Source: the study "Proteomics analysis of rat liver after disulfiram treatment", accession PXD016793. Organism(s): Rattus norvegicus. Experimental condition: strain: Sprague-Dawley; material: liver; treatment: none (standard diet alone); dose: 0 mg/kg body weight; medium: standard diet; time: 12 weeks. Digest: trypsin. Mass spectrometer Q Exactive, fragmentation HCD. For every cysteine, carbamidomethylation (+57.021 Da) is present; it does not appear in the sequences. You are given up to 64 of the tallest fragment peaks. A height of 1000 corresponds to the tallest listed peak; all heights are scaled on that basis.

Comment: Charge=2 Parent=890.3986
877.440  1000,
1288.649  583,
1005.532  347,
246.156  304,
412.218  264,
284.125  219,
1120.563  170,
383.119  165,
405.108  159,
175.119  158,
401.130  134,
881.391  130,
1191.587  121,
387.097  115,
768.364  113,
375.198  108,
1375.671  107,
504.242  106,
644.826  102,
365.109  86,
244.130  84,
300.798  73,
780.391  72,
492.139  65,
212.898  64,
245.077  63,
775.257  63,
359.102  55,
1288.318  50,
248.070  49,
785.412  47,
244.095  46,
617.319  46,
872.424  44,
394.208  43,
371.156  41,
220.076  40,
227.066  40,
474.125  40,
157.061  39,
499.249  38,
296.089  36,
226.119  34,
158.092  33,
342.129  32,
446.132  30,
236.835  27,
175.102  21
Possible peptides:
#1 EDCSPADKPYIEEAR (99%)
PTMs: only the fixed ones
Mass error: +2.5 ppm
Intensity explained: 80%
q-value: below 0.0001
Source protein: Carboxymethylenebutenolidase homolog (Cmbl, Q7TP52)
Protein positions: 220-234
Stretches of unproven order: E1-D2, P5-A6
Assignments:
175.119,y1
246.156,y2
375.198,y3
504.242,y4
617.319,y5
780.391,y6
877.440,y7
1005.532,y8
1120.563,y9
1288.649,y11
644.826,y11 2+
1375.671,y12
768.364,y13 2+
245.077,b2
405.108,b3
492.139,b4
775.257,b7
158.092,y1-NH3
227.066,b2-H2O
387.097,b3-H2O
474.125,b4-H2O
881.391,p-H2O 2+
220.076,internal CS-CO
244.130,internal DK
248.070,internal CS
284.125,internal PAD
371.156,internal SPAD
412.218,internal PADK